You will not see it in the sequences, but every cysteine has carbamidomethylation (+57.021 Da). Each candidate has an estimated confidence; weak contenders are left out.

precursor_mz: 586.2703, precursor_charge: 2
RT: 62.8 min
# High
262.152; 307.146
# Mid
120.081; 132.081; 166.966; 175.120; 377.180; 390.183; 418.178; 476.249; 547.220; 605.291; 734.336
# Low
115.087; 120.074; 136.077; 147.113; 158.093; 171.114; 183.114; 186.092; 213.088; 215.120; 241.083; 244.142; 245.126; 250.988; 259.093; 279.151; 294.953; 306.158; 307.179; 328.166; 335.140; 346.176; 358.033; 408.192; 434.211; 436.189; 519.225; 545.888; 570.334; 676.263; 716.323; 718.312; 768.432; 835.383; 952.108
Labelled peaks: {"175.120": "y1", "262.152": "y2", "377.180": "y3", "476.249": "y4", "605.291": "y5", "734.336": "y6", "835.383": "y7", "158.093": "y1-NH3", "244.142": "y2-H2O", "245.126": "y2-NH3", "716.323": "y6-H2O", "241.083": "int. EE-H2O", "259.093": "int. EE", "120.081": "immonium F"}
Assignment: [Acetyl]-FFTEEVDSR 99%
Modified residues: acetylation on the N-terminus; Formula: C52H74N12O19; Error: +5.7 ppm; Explained intensity: 56%; Bonds covered: 7 of 8; From protein: Complex I assembly factor ACAD9, mitochondrial (ACAD9, Q9H845); Residues: 77-85; Protein's organism: Homo sapiens; Order taken from the database: F1-F2

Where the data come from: In terms of species, the sample is from Homo sapiens. The protein sample was treated with trypsin for digestion. The fragmentation method was HCD.